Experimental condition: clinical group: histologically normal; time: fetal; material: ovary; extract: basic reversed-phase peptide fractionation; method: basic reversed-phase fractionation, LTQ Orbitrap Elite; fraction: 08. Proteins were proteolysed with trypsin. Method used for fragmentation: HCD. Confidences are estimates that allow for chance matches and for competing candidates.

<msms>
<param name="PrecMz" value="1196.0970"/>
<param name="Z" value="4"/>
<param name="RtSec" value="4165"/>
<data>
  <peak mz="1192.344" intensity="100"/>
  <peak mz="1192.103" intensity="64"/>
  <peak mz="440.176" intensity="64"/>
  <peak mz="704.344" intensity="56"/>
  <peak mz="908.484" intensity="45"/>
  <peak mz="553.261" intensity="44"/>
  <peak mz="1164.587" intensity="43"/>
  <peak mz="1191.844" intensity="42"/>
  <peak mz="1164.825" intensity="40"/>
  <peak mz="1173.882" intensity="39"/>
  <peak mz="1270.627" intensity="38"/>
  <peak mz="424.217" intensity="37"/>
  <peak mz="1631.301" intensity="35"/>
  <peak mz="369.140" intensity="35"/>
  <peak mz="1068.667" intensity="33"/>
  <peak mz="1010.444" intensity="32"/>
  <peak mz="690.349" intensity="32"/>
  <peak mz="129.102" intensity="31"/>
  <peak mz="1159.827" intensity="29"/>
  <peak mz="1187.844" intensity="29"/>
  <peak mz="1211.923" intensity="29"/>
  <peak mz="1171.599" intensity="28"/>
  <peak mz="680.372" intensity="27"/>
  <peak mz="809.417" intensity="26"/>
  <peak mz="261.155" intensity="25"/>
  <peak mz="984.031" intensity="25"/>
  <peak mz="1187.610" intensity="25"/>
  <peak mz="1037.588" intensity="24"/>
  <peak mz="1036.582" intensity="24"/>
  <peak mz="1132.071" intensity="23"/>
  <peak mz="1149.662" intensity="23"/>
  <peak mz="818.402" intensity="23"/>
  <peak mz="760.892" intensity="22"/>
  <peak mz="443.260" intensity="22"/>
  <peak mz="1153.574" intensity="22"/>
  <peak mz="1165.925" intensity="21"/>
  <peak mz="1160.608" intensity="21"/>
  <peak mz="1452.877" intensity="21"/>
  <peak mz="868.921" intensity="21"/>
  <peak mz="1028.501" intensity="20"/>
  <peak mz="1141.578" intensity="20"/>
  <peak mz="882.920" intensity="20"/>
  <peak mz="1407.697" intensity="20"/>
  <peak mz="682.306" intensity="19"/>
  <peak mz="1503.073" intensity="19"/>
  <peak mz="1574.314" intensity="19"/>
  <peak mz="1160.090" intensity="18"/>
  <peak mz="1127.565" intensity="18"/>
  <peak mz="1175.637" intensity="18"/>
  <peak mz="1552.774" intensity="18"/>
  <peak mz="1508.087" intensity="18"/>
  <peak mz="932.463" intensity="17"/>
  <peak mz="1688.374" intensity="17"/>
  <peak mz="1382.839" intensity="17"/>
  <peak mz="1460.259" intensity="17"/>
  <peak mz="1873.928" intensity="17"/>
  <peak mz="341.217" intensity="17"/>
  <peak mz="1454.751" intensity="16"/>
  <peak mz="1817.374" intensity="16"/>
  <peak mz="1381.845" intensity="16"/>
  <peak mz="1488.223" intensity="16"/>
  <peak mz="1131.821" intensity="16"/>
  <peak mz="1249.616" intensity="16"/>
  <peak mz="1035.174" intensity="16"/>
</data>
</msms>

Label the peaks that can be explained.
[(261.155, "y2 +NK"), (424.217, "y3 +Y"), (680.372, "y5 +QK"), (809.417, "y6 +E"), (908.484, "y7 +V"), (1036.582, "y8 +K"), (1149.662, "y9 +L"), (443.260, "b4"), (1028.501, "b9"), (1141.578, "b10 +I"), (1270.627, "b11 +E"), (1407.697, "b12 +H"), (704.344, "b12^2"), (760.892, "b13^2 +I"), (818.402, "b14^2 +D"), (882.920, "b15^2 +E"), (932.463, "b16^2 +V"), (1488.223, "b25^2"), (1035.174, "b26^3 +Q"), (1631.301, "b28^2 +AS"), (1173.882, "b30^3 +EE"), (129.102, "y1-18"), (1191.844, "parent-17^4"), (1037.588, "y8 13C"), (1192.103, "parent-17^4 13C"), (1192.344, "parent-17^4 13C2")]

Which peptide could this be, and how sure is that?
KGEKEQQEAIEHIDEVQNEIDRLNEQASEEILKVEQKYNK
Estimated confidence: 0.99